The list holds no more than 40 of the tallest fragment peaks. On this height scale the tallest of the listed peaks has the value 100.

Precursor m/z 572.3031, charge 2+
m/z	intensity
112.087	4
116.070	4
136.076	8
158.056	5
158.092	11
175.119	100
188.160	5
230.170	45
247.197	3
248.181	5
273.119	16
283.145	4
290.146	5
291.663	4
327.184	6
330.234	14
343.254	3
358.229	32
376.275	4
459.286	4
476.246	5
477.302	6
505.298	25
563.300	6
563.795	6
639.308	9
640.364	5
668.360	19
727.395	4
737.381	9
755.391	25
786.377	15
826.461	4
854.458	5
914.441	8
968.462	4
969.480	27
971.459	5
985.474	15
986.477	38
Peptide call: (tmt)-QFYSVDR (prob. 0.99)
Calculated mass: 1142.5923 Da
Mass error: -0.6 ppm
Matched intensity: 78%
Backbone bonds with an ion: 6 of 6
Measured neutral mass: 1142.592 Da
Residues whose order the peaks leave open: none
Fragment assignments:
112.087	4	imm(R-NH3)
116.070	4	none
136.076	8	imm(Y)
158.056	5	none
158.092	11	y1-NH3
175.119	100	y1
188.160	5	none
230.170	45	whole tag
247.197	3	none
248.181	5	none
273.119	16	y2-NH3
283.145	4	none
290.146	5	y2
291.663	4	none
327.184	6	none
330.234	14	a1
343.254	3	none
358.229	32	b1
376.275	4	none
459.286	4	none
476.246	5	y4
477.302	6	a2
505.298	25	b2
563.300	6	p-H2O++
563.795	6	p-NH3++
639.308	9	y5
640.364	5	a3
668.360	19	b3
727.395	4	a4
737.381	9	b4-H2O
755.391	25	b4
786.377	15	y6
826.461	4	a5
854.458	5	b5
914.441	8	none
968.462	4	none
969.480	27	b6
971.459	5	none
985.474	15	none
986.477	38	none

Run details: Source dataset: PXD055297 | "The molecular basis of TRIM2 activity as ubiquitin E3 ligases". Species in the dataset: Homo sapiens and Mus musculus. Sample conditions: method: TMT isobaric labelling, high pH reversed-phase fractionation, nanoLC-MS/MS DDA; fraction: fraction 10. Proteins were cut into peptides with trypsin. Fragmented using HCD.